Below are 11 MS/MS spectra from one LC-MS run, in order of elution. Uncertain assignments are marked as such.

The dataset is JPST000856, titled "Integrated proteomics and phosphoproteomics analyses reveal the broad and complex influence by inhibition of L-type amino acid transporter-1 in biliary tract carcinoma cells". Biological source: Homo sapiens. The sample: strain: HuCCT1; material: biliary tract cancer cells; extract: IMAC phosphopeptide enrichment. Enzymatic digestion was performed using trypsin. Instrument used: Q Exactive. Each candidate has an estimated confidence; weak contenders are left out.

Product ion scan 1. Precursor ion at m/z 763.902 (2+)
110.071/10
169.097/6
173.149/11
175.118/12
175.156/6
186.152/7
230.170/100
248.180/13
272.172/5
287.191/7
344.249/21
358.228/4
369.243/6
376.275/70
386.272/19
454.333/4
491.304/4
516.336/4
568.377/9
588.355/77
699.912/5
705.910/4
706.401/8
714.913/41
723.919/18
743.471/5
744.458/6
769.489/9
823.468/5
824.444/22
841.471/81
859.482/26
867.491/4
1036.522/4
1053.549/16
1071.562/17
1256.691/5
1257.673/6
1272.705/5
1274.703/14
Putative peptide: (+229.16)-RIS(+79.97)SADPDK(+229.16)
Chance of being right: 0.60
Not ruled out: (+229.16)-RISS(+79.97)ADPDK(+229.16) - 0.40
Fragment ions (first sequence): 230.170 [tag ion] | 376.275 [y1] | 386.272 [b1] | 491.304 [y2] | 568.377 [b3-98] | 588.355 [y3] | 714.913 [p-98(2+)] | 841.471 [b6-98] | 1053.549 [b8-98]

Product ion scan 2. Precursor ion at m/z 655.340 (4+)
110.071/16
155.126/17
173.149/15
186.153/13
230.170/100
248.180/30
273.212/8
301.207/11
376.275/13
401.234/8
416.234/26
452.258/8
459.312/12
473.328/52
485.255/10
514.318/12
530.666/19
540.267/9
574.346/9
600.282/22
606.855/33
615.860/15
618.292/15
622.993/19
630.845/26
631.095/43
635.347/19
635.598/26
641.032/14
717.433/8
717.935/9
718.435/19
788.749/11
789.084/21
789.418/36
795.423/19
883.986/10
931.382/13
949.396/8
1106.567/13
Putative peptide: (+229.16)-ADSDS(+79.97)EDK(+229.16)GEESK(+229.16)PK(+229.16)
Chance of being right: 0.55
Not ruled out: (+229.16)-ADS(+79.97)DSEDK(+229.16)GEESK(+229.16)PK(+229.16) - 0.30; (+229.16)-ADSDSEDK(+229.16)GEES(+79.97)K(+229.16)PK(+229.16) - 0.10
Fragment ions (first sequence): 230.170 [tag ion] | 273.212 [a1] | 301.207 [b1] | 376.275 [y1] | 416.234 [b2] | 459.312 [y4(2+)] | 473.328 [y2] | 485.255 [b3-18] | 530.666 [y8(3+)] | 600.282 [b4-18] | 618.292 [b4] | 630.845 [p-98(4+)] | 631.095 [p-98(4+) 13C] | 931.382 [b7-98]

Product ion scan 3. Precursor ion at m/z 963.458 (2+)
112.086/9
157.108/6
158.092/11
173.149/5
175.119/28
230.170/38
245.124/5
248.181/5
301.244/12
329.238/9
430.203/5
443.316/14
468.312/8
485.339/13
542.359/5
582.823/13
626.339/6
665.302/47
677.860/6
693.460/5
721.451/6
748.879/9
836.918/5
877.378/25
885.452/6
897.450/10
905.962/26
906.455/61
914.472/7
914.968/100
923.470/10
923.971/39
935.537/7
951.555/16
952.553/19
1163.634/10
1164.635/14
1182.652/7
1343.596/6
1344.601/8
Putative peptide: (+229.16)-VRGPVSGS(+79.97)PDSMNASR
Chance of being right: 0.80
Not ruled out: (+229.16)-VRGPVS(+79.97)GSPDSMNASR - 0.10
Fragment ions (first sequence): 112.086 [imm(R-17)] | 157.108 [y1-18] | 158.092 [y1-17] | 175.119 [y1] | 230.170 [tag ion] | 245.124 [y2-17] | 301.244 [a1] | 329.238 [b1] | 430.203 [y4-17] | 468.312 [b2-17] | 485.339 [b2] | 542.359 [b3] | 665.302 [y6] | 721.451 [b5-17] | 877.378 [y8] | 914.472 [p-98(2+)] | 951.555 [b8-98] | 952.553 [b8-98 13C] | 1163.634 [b10-98] | 1343.596 [y14-98] | 1344.601 [y14-98 13C]

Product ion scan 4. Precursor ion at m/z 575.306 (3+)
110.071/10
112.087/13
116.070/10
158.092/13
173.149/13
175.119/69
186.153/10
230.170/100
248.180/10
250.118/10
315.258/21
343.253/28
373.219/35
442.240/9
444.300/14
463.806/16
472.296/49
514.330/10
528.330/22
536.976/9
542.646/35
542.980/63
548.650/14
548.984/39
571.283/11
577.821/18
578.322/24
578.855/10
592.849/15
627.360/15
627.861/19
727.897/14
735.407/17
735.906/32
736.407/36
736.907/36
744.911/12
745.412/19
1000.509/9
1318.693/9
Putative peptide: (+229.16)-LEPK(+229.16)EES(+79.97)PTR
Chance of being right: 0.99
Fragment ions: 112.087 [imm(R-17)] | 158.092 [y1-17] | 175.119 [y1] | 230.170 [tag ion] | 315.258 [a1] | 343.253 [b1] | 373.219 [y3] | 442.240 [y4-98] | 444.300 [a2] | 463.806 [b4(2+)] | 472.296 [b2] | 528.330 [b5(2+)] | 542.646 [p-98(3+)] | 542.980 [p-98(3+) 13C] | 571.283 [y5-98] | 577.821 [y8-98(2+)] | 578.322 [y8-98(2+) 13C] | 592.849 [b6(2+)] | 627.360 [b7-98(2+)] | 627.861 [b7-98(2+) 13C]

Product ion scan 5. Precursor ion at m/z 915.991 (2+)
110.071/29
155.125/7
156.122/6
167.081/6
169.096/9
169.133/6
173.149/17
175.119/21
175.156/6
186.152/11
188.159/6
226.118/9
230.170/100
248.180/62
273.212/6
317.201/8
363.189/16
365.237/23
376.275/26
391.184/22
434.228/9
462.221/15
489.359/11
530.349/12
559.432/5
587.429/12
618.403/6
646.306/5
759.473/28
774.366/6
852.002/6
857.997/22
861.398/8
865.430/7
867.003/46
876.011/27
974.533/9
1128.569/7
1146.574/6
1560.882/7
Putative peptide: (+229.16)-K(+229.16)GDS(+79.97)SAEELK(+229.16)
Chance of being right: 0.50
Not ruled out: (+229.16)-K(+229.16)GDSS(+79.97)AEELK(+229.16) - 0.50
Fragment ions (first sequence): 230.170 [tag ion] | 376.275 [y1] | 489.359 [y2] | 559.432 [a1] | 587.429 [b1] | 618.403 [y3] | 759.473 [b3] | 867.003 [p-98(2+)] | 974.533 [y7-98] | 1146.574 [y9-98]

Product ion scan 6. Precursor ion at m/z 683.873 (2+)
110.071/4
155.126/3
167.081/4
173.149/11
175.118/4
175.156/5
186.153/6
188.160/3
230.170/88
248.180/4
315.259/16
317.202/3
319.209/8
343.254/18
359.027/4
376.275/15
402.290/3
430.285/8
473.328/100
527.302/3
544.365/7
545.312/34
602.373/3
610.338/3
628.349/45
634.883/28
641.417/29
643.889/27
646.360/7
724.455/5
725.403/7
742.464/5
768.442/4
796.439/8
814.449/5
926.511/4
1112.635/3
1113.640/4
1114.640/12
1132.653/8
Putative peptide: (+229.16)-LSDT(+79.97)PAPK(+229.16)
Chance of being right: 0.99
Fragment ions: 230.170 [tag ion] | 315.259 [a1] | 343.254 [b1] | 376.275 [y1] | 402.290 [a2] | 430.285 [b2] | 473.328 [y2] | 527.302 [b3-18] | 544.365 [y3] | 545.312 [b3] | 628.349 [b4-98] | 634.883 [p-98(2+)] | 641.417 [y4] | 724.455 [y5-98] | 725.403 [b5-98] | 796.439 [b6-98] | 926.511 [y7-98]

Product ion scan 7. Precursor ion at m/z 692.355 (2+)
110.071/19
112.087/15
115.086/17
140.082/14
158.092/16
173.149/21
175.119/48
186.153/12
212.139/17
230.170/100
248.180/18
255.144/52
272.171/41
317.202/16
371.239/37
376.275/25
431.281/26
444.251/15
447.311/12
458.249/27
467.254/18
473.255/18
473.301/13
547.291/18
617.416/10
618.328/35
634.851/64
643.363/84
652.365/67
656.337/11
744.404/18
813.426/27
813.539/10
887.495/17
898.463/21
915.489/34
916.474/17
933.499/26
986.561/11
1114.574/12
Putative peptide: (+229.16)-SRS(+79.97)MLEVPR
Chance of being right: 0.99
Fragment ions: 112.087 [imm(R-17)] | 158.092 [y1-17] | 175.119 [y1] | 230.170 [tag ion] | 255.144 [y2-17] | 272.171 [y2] | 317.202 [b1] | 371.239 [y3] | 458.249 [b6-98(2+)] | 473.301 [b2] | 643.363 [p-98(2+)] | 744.404 [y6] | 813.426 [y7-98] | 915.489 [b6-98]

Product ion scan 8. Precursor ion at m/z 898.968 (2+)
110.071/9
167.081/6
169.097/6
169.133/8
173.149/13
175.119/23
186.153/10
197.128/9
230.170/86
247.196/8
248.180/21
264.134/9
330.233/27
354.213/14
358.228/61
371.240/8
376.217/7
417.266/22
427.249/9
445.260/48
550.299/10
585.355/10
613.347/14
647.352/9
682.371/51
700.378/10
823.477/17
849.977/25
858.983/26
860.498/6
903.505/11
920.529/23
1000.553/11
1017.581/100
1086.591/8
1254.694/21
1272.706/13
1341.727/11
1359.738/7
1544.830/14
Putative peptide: (+229.16)-QSPAS(+79.97)PPPLGGGAPVR
Chance of being right: 0.99
Fragment ions: 169.097 [internal PA] | 169.133 [internal PV-28] | 175.119 [y1] | 197.128 [internal PV] | 230.170 [tag ion] | 330.233 [a1] | 354.213 [y3-17] | 358.228 [b1] | 371.240 [y3] | 417.266 [a2] | 427.249 [b2-18] | 445.260 [b2] | 585.355 [a4] | 613.347 [b4] | 682.371 [b5-98] | 823.477 [y9] | 849.977 [p-98(2+)] | 903.505 [y10-17] | 920.529 [y10] | 1000.553 [y11-17] | 1017.581 [y11] | 1254.694 [y14-98] | 1341.727 [y15-98]

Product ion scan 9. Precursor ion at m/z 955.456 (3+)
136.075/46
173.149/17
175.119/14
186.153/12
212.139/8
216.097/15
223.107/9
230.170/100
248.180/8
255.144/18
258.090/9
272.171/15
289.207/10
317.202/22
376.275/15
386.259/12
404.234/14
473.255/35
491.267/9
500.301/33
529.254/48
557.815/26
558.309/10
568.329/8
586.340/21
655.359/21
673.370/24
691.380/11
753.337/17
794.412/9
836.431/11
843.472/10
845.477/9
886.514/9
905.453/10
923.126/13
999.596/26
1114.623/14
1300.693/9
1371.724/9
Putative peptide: (+229.16)-SSSISYS(+79.97)QESGAAADDIK(+229.16)PC(+57.02)PR
Chance of being right: 0.50
Not ruled out: (+229.16)-SSSISYSQES(+79.97)GAAADDIK(+229.16)PC(+57.02)PR - 0.30; (+229.16)-SSSIS(+79.97)YSQESGAAADDIK(+229.16)PC(+57.02)PR - 0.05; (+229.16)-SSS(+79.97)ISYSQESGAAADDIK(+229.16)PC(+57.02)PR - 0.05
Fragment ions (first sequence): 136.075 [imm(Y)] | 175.119 [y1] | 216.097 [internal SGA] | 230.170 [tag ion] | 255.144 [y2-17] | 258.090 [internal PC(+57.02)] | 272.171 [y2] | 289.207 [a1] | 317.202 [b1] | 404.234 [b2] | 473.255 [b3-18] | 491.267 [b3] | 500.301 [y6(2+)] | 529.254 [y4] | 557.815 [y7(2+)] | 586.340 [b4-18] | 673.370 [b5-18] | 691.380 [b5] | 836.431 [b6-18] | 886.514 [y5] | 999.596 [y6] | 1114.623 [y7] | 1300.693 [y9] | 1371.724 [y10]

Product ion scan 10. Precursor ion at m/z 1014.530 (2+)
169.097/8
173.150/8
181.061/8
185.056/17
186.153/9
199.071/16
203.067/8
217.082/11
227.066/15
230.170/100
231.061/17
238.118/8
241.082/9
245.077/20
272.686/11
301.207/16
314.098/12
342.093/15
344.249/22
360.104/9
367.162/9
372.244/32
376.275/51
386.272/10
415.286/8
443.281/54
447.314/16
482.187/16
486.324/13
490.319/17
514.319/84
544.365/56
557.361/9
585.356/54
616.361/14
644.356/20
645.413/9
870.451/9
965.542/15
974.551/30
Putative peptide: (+229.16)-REEPEALY(+79.97)AAVNK(+229.16)
Chance of being right: 0.90
Fragment ions: 230.170 [tag ion] | 376.275 [y1] | 386.272 [b1] | 490.319 [y2] | 616.361 [a3] | 644.356 [b3] | 870.451 [b5] | 965.542 [p-98(2+)]

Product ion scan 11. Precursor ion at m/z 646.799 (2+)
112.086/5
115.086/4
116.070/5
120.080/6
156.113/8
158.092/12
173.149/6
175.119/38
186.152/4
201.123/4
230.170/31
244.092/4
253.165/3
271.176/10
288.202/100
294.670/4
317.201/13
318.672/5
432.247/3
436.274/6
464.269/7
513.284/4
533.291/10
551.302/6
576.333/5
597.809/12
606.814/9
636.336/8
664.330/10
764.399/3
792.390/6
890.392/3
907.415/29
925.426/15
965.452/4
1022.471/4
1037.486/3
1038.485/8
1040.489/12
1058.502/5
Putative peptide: (+229.16)-SFS(+79.97)MQDLR
Chance of being right: 0.99
Fragment ions: 112.086 [imm(R-17)] | 120.080 [imm(F)] | 158.092 [y1-17] | 175.119 [y1] | 230.170 [tag ion] | 244.092 [internal QD] | 271.176 [y2-17] | 288.202 [y2] | 317.201 [b1] | 436.274 [a2] | 464.269 [b2] | 513.284 [y4-18] | 533.291 [b3-98] | 597.809 [p-98(2+)] | 664.330 [b4-98] | 792.390 [b5-98] | 907.415 [b6-98]